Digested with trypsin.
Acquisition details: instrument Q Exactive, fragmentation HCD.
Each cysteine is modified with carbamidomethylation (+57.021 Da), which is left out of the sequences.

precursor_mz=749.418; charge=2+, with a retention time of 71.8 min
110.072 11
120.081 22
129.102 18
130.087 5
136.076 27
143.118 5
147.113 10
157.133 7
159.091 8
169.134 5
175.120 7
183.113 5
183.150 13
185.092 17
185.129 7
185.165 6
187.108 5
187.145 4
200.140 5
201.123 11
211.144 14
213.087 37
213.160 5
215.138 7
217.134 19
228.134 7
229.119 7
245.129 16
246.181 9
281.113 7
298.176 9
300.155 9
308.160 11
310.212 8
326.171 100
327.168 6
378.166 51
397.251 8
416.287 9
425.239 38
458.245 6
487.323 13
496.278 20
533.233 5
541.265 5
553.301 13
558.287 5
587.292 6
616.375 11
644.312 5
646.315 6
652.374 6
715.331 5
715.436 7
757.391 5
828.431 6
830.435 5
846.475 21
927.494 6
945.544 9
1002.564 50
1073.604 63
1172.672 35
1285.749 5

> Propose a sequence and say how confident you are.
DPIVAGVMVEAGIVK (confidence 0.99)

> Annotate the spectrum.
129.102 y1-H2O
130.087 y1-NH3
147.113 y1
183.150 internal-PI-CO
185.092 a2
185.165 internal-IV-CO
201.123 internal-VE-CO
211.144 internal-PI
213.087 b2
213.160 internal-IV
228.134 internal-VAG
229.119 internal-VE
246.181 y2
298.176 a3
300.155 internal-VEA
308.160 b3-H2O
310.212 internal-PIV
326.171 b3
416.287 y4
425.239 b4
487.323 y5
496.278 b5
553.301 b6
715.436 y7
846.475 y8
945.544 y9
1002.564 y10
1073.604 y11
1172.672 y12
1285.749 y13

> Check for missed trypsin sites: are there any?
None were missed.

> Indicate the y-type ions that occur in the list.
y1, y2, y4, y5, y7, y8, y9, y10, y11, y12 and y13.